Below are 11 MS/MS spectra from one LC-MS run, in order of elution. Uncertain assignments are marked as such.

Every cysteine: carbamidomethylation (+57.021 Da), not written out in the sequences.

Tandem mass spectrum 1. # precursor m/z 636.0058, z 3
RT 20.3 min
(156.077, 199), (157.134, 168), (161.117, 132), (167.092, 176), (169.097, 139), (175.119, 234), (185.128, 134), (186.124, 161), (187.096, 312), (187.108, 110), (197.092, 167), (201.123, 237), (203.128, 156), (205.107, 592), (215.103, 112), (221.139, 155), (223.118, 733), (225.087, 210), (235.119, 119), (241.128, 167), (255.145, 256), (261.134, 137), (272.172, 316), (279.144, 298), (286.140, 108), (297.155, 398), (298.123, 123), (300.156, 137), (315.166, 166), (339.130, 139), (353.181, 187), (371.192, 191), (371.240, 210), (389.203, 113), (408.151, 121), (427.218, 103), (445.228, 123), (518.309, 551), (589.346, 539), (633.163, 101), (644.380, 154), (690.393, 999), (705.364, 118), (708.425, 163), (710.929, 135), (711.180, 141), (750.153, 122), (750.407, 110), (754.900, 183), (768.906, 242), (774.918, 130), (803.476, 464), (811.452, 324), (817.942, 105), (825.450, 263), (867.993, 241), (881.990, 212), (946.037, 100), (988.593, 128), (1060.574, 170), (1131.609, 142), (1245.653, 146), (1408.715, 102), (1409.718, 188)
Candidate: IADVVYNASNNELVRTK, 90%
Calculated monoisotopic mass: 1904.9956 Da
Intensity explained: 7%
Precursor neutral mass: 1904.996 Da
Identified fragments: 157.134 -> a2+ | 185.128 -> b2+ | 300.156 -> b3+ | 1060.574 -> y9+ | 1131.609 -> y10+ | 1245.653 -> y11+ | 1408.715 -> y12+

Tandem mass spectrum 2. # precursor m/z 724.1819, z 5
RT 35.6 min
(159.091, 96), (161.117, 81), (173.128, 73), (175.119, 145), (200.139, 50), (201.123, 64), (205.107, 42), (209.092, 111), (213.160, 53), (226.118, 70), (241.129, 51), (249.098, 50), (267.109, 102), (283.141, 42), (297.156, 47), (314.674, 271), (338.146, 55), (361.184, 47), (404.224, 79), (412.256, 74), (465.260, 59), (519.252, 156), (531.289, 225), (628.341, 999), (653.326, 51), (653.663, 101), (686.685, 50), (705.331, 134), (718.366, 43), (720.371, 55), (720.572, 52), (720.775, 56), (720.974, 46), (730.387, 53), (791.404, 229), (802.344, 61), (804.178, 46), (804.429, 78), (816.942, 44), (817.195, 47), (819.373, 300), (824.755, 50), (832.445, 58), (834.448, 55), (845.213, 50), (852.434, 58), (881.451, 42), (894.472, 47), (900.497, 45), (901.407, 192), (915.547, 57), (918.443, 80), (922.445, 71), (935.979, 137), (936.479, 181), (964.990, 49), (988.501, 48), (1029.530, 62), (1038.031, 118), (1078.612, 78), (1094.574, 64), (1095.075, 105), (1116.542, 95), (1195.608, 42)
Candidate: EHAMLAKTAGVKHLVVLVNKMDDPTVNWDQTR, 90%
Calculated monoisotopic mass: 3615.8654 Da
Intensity explained: 28%
Precursor neutral mass: 3615.873 Da
Identified fragments: 159.091 -> imm(W) | 175.119 -> y1+ | 249.098 -> b2-H2O+ | 267.109 -> b2+ | 338.146 -> b3+ | 404.224 -> y3+ | 519.252 -> y4+ | 705.331 -> y5+ | 720.572 -> parent-H2O^5 | 720.775 -> parent-NH3^5 | 720.974 -> parent-NH3^5 iso1 | 802.344 -> y6-NH3+ | 819.373 -> y6+ | 834.448 -> b23+++ | 901.407 -> y7-NH3+ | 918.443 -> y7+ | 1116.542 -> y9+

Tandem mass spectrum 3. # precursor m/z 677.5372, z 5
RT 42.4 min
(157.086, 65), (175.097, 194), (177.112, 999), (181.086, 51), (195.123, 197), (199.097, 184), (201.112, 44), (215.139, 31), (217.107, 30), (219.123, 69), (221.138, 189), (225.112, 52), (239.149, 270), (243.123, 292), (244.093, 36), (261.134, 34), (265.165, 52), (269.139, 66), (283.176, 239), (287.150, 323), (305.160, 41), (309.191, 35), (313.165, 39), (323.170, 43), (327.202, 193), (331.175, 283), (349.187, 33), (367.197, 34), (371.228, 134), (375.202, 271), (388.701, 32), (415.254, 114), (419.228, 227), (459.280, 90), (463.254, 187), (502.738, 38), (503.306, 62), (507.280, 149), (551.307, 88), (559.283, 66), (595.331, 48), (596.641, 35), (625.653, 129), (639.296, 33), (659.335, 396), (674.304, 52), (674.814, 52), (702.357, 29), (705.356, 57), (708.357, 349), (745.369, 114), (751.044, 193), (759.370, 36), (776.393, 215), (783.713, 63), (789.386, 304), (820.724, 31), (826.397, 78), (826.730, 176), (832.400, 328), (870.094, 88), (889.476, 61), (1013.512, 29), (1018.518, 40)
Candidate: YGKVEQALEDQFTSGRILACISSRPGQCGR, 99%
Calculated monoisotopic mass: 3382.6510 Da
Intensity explained: 35%
Precursor neutral mass: 3382.650 Da
Identified fragments: 175.097 -> b3++ | 331.175 -> b3-H2O+ | 349.187 -> b3+ | 388.701 -> b7++ | 502.738 -> y9++ | 559.283 -> y10++ | 596.641 -> y16+++ | 625.653 -> y17+++ | 639.296 -> y11++ | 659.335 -> y18+++ | 674.304 -> y6+ | 674.814 -> y12++ | 705.356 -> b6+ | 708.357 -> y19+++ | 751.044 -> y20+++ | 759.370 -> b7-NH3+ | 776.393 -> b7+ | 789.386 -> y21+++ | 832.400 -> y22+++ | 870.094 -> y23+++ | 889.476 -> b8+ | 1018.518 -> b9+

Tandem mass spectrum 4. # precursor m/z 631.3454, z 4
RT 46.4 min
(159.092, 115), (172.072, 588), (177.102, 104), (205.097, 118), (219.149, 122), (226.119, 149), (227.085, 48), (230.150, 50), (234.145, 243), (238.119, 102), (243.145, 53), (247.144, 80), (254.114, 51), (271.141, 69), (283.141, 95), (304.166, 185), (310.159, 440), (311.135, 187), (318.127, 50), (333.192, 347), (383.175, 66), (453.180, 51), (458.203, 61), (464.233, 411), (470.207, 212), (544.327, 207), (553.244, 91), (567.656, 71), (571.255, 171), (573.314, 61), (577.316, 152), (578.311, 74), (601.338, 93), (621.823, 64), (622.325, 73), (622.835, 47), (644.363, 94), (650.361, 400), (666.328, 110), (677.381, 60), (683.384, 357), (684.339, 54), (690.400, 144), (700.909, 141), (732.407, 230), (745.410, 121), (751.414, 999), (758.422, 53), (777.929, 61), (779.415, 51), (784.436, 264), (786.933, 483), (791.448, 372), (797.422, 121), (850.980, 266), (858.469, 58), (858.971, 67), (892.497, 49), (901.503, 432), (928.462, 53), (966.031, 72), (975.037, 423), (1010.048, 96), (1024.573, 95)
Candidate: GNVGFVFTKGDLAEVRDKLLESK, 99%
Calculated monoisotopic mass: 2521.3540 Da
Intensity explained: 62%
Precursor neutral mass: 2521.352 Da
Identified fragments: 172.072 -> b2+ | 177.102 -> int GF-CO | 205.097 -> int GF | 219.149 -> int FV-CO | 230.150 -> int TK | 234.145 -> y2+ | 243.145 -> a3+ | 247.144 -> int FV | 254.114 -> b3-NH3+ | 271.141 -> b3+ | 304.166 -> int VGF | 311.135 -> b4-NH3+ | 458.203 -> b5-NH3+ | 544.327 -> y9++ | 567.656 -> y15+++ | 601.338 -> y16+++ | 644.363 -> y11++ | 650.361 -> y17+++ | 683.384 -> y18+++ | 700.909 -> y12++ | 732.407 -> y19+++ | 751.414 -> y20+++ | 758.422 -> y13++ | 777.929 -> y14-H2O++ | 784.436 -> y21+++ | 786.933 -> y14++ | 850.980 -> y15++ | 892.497 -> y16-H2O++ | 901.503 -> y16++ | 966.031 -> y17-H2O++ | 975.037 -> y17++ | 1024.573 -> y18++

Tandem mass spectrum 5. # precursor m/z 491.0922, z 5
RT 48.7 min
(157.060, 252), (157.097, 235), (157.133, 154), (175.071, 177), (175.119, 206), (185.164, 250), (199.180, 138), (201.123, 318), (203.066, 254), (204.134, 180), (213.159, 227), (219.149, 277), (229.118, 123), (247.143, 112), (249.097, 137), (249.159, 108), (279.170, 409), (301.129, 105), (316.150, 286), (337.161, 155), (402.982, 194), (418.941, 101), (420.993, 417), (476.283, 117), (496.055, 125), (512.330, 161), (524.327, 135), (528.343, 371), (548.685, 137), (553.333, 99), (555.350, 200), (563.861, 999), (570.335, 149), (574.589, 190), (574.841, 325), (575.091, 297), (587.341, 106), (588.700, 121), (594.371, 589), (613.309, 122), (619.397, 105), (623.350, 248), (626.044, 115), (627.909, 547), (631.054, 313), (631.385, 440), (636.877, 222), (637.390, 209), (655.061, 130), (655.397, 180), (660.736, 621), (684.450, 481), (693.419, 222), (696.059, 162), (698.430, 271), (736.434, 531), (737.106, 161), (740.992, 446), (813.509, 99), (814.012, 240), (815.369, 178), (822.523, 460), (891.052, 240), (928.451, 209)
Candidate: GVSDLAQHYLLKAGITAIRRLR, 99%
Calculated monoisotopic mass: 2450.4234 Da
Intensity explained: 42%
Precursor neutral mass: 2450.425 Da
Identified fragments: 157.097 -> b2+ | 175.119 -> y1+ | 316.150 -> int SDL | 337.161 -> int AQH | 418.941 -> y11+++ | 528.343 -> y9++ | 548.685 -> y14+++ | 555.350 -> y10-NH3++ | 563.861 -> y10++ | 594.371 -> y15+++ | 619.397 -> y11-NH3++ | 627.909 -> y11++ | 660.736 -> y17+++ | 684.450 -> y12++ | 698.430 -> y18+++ | 740.992 -> y13++ | 814.012 -> y14-NH3++ | 822.523 -> y14++ | 891.052 -> y15++

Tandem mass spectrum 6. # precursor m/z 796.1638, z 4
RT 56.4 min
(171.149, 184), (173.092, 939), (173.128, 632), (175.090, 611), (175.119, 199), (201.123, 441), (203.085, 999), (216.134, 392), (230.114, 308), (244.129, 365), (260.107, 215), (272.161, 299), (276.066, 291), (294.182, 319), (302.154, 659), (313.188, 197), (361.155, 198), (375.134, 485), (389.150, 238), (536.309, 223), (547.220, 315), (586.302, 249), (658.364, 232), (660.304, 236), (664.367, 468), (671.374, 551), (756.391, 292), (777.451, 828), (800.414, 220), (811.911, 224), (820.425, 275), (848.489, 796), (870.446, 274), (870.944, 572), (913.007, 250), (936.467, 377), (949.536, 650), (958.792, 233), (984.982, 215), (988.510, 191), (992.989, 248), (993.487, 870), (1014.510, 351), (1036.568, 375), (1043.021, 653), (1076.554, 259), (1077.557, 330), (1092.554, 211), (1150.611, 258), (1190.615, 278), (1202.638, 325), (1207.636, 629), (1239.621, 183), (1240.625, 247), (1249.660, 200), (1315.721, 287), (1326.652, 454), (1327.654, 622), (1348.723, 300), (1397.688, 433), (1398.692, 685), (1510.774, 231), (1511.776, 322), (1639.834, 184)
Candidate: TAVCDIPPRGLKM[+15.9949]SATFIGNSTAIQELFK, 99%
Calculated monoisotopic mass: 3180.6311 Da
Intensity explained: 34%
Precursor neutral mass: 3180.626 Da
Identified fragments: 173.092 -> b2+ | 272.161 -> b3+ | 294.182 -> y2+ | 313.188 -> int AIQ | 375.134 -> int VCD | 389.150 -> int CDI | 536.309 -> y4+ | 547.220 -> b5+ | 660.304 -> b6+ | 664.367 -> y5+ | 777.451 -> y6+ | 848.489 -> y7+ | 949.536 -> y8+ | 993.487 -> b9-NH3+ | 1036.568 -> y9+ | 1150.611 -> y10+ | 1190.615 -> y11-NH3+ | 1207.636 -> y11+
Looks chimeric with: AMVVNMTQLASYSQFKTYFR/3 at m/z 795.73, with 175.119 -> y1+ | 203.085 -> b2+ | 302.154 -> b3+ | 586.302 -> y4+ | 1076.554 -> y8+ | 1239.621 -> y9+ | 1326.652 -> y10+ | 1397.688 -> y11+ | 1510.774 -> y12+

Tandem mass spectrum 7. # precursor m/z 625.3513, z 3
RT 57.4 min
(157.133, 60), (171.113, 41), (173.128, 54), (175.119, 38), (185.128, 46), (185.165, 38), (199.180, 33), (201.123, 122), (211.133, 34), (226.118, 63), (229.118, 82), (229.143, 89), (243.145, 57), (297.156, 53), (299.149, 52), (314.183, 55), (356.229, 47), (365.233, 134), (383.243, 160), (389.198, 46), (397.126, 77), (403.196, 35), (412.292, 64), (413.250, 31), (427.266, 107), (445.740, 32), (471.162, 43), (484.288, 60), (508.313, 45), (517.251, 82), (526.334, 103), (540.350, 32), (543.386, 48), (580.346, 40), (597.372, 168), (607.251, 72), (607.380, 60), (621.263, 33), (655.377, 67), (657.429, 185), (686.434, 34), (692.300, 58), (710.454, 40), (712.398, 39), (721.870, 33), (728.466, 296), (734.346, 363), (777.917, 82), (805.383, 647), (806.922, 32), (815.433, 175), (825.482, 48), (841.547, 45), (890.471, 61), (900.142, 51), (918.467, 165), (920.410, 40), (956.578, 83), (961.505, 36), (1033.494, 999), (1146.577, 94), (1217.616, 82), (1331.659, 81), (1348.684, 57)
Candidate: LARDYDALDIANKIGII, 99%
Calculated monoisotopic mass: 1873.0309 Da
Intensity explained: 70%
Precursor neutral mass: 1873.032 Da
Identified fragments: 157.133 -> a2+ | 171.113 -> int IG | 185.128 -> b2+ | 201.123 -> int LD-CO | 229.118 -> int LD | 243.145 -> int NK | 314.183 -> int ANK | 356.229 -> int NKI | 403.196 -> b7++ | 412.292 -> int KIGI | 413.250 -> int NKIG | 427.266 -> int IANK | 517.251 -> b9++ | 526.334 -> y10-H2O++ | 543.386 -> y5+ | 657.429 -> y6+ | 721.870 -> b13-NH3++ | 728.466 -> y7+ | 734.346 -> b6+ | 777.917 -> b14-H2O++ | 805.383 -> b7+ | 806.922 -> b15-NH3++ | 815.433 -> b15++ | 841.547 -> y8+ | 890.471 -> a8+ | 918.467 -> b8+ | 956.578 -> y9+ | 1033.494 -> b9+ | 1146.577 -> b10+ | 1217.616 -> b11+ | 1331.659 -> b12+

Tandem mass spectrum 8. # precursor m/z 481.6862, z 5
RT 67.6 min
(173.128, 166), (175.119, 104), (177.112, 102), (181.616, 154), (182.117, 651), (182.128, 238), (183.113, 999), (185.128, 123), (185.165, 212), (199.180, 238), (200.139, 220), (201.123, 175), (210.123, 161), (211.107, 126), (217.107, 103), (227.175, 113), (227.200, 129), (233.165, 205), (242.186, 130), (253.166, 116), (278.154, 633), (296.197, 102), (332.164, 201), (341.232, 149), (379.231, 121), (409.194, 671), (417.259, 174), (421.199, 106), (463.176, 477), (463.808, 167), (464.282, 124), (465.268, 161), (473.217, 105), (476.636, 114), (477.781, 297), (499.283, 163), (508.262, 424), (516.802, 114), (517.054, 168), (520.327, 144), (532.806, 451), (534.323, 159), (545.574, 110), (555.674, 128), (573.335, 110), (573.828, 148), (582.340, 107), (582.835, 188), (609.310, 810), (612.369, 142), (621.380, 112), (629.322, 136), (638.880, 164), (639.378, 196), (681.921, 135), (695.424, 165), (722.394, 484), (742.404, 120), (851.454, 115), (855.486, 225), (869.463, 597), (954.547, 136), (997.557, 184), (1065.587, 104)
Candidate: QVLLRPCSKVIIKFLTVMMK, 90%
Calculated monoisotopic mass: 2403.3932 Da
Intensity explained: 58%
Precursor neutral mass: 2403.395 Da
Identified fragments: 173.128 -> int TV-CO | 183.113 -> int TV-H2O | 199.180 -> int LL-CO | 200.139 -> a2+ | 201.123 -> int TV | 210.123 -> b2-H2O+ | 211.107 -> b2-NH3+ | 227.175 -> int LL | 242.186 -> int IK | 278.154 -> y2+ | 332.164 -> int TVM | 409.194 -> y3+ | 473.217 -> int PCSK | 499.283 -> y8++ | 508.262 -> y4+ | 532.806 -> b9-H2O++ | 582.340 -> b10-H2O++ | 582.835 -> b10-NH3++ | 609.310 -> y5+ | 612.369 -> y10++ | 638.880 -> b11-H2O++ | 639.378 -> b11-NH3++ | 695.424 -> b12-H2O++ | 722.394 -> y6+ | 851.454 -> y7-H2O+ | 869.463 -> y7+ | 997.557 -> y8+ | 1065.587 -> b9-NH3+

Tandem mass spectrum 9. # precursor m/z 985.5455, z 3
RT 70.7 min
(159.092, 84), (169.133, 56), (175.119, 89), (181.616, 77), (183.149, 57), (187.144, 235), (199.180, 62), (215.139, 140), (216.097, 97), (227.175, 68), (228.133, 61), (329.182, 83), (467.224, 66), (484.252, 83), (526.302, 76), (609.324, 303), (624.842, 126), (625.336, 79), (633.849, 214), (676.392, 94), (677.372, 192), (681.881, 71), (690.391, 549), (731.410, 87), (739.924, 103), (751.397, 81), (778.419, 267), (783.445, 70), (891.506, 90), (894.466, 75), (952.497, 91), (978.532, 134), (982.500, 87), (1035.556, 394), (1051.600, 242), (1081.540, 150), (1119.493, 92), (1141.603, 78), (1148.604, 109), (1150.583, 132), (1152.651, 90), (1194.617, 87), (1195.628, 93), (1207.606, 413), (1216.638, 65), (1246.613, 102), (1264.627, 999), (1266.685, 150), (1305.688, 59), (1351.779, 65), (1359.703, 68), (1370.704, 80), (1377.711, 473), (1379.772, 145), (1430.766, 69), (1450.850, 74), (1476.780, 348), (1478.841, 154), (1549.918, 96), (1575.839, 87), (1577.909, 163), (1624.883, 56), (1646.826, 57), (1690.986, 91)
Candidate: AANNLIQRGITNLVVIGGDGSLTGANLFR, 99%
Calculated monoisotopic mass: 2953.6098 Da
Intensity explained: 78%
Precursor neutral mass: 2953.615 Da
Identified fragments: 175.119 -> y1+ | 187.144 -> int IT-CO | 199.180 -> int LI-CO | 215.139 -> int IT | 216.097 -> int TN | 227.175 -> int LI | 228.133 -> int NL | 329.182 -> int ITN | 467.224 -> b5-NH3+ | 484.252 -> b5+ | 526.302 -> b10++ | 624.842 -> b12-H2O++ | 625.336 -> b12-NH3++ | 633.849 -> b12++ | 677.372 -> y6+ | 681.881 -> b13-NH3++ | 690.391 -> b13++ | 731.410 -> b14-NH3++ | 739.924 -> b14++ | 778.419 -> y7+ | 891.506 -> y8+ | 978.532 -> y9+ | 1035.556 -> y10+ | 1051.600 -> b10+ | 1150.583 -> y11+ | 1152.651 -> b11+ | 1207.606 -> y12+ | 1246.613 -> y13-H2O+ | 1264.627 -> y13+ | 1266.685 -> b12+ | 1351.779 -> a13+ | 1359.703 -> y14-H2O+ | 1377.711 -> y14+ | 1379.772 -> b13+ | 1450.850 -> a14+ | 1476.780 -> y15+ | 1478.841 -> b14+ | 1549.918 -> a15+ | 1575.839 -> y16+ | 1577.909 -> b15+ | 1690.986 -> b16+

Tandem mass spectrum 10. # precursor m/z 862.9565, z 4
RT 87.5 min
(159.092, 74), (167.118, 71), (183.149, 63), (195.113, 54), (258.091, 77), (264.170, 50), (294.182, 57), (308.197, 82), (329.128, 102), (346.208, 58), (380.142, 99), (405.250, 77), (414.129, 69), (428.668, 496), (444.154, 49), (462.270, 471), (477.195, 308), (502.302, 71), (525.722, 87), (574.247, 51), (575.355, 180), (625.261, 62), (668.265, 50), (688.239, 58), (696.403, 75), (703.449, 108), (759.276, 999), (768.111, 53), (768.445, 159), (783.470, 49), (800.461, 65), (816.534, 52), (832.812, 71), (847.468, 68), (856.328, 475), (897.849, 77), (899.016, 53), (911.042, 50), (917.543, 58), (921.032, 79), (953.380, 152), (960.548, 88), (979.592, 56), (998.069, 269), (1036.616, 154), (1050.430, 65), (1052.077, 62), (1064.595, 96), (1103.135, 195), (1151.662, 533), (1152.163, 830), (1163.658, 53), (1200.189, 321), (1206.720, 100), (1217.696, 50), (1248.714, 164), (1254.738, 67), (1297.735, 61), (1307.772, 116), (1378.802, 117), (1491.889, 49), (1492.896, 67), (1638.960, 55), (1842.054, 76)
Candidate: WEDPCAPPPPPPLPTSAFLATGLGYLKLPAFK, 99%
Calculated monoisotopic mass: 3447.7941 Da
Intensity explained: 73%
Precursor neutral mass: 3447.797 Da
Identified fragments: 159.092 -> imm(W) | 167.118 -> int PP-CO | 195.113 -> int PP | 258.091 -> int PC | 294.182 -> y2+ | 308.197 -> int PPL | 329.128 -> int PCA | 346.208 -> y9+++ | 405.250 -> int YLK | 444.154 -> int DPCA | 462.270 -> y4+ | 502.302 -> int PPPPL | 575.355 -> y5+ | 688.239 -> b5+ | 703.449 -> y6+ | 759.276 -> b6+ | 768.111 -> y22+++ | 800.461 -> y23+++ | 816.534 -> y7+ | 832.812 -> y24+++ | 856.328 -> b7+ | 899.016 -> y17++ | 953.380 -> b8+ | 979.592 -> y8+ | 998.069 -> y19++ | 1036.616 -> y9+ | 1050.430 -> b9+ | 1103.135 -> y21++ | 1151.662 -> y22++ | 1152.163 -> y22++ iso1 | 1200.189 -> y23++ | 1206.720 -> y11+ | 1248.714 -> y24++ | 1307.772 -> y12+ | 1378.802 -> y13+ | 1491.889 -> y14+ | 1492.896 -> y14+ iso1 | 1638.960 -> y15+

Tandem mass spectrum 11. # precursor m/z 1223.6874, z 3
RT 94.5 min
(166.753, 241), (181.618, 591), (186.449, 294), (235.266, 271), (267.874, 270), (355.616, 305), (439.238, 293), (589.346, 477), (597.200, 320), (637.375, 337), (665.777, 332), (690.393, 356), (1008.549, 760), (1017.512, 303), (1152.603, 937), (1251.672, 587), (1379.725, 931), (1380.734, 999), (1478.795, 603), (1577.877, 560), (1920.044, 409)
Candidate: INKKEVVEAVTVLETPPMIVVGAVGYIETPFGLR, 60%
Precursor neutral mass: 3668.040 Da
Identified fragments: 439.238 -> int PPMI | 589.346 -> y5+ | 637.375 -> int PPMIVV | 690.393 -> y6+ | 1008.549 -> y19++ | 1152.603 -> y10+ | 1251.672 -> y11+ | 1379.725 -> y13+ | 1380.734 -> y13+ iso1 | 1478.795 -> y14+ | 1577.877 -> y15+

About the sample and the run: Source organism: Drosophila melanogaster. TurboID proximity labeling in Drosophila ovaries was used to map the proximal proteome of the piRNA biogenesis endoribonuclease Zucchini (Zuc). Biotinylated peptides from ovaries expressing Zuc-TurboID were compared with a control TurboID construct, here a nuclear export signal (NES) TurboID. Recorded for this sample: material: ovary; genotype: transgenic Zucchini-TurboID; treatment: bait: Zucchini-TurboID; extract: streptavidin-enriched biotinylated peptides. Digestion was done with trypsin. Instrument used: Orbitrap Eclipse. Fragmentation used: HCD.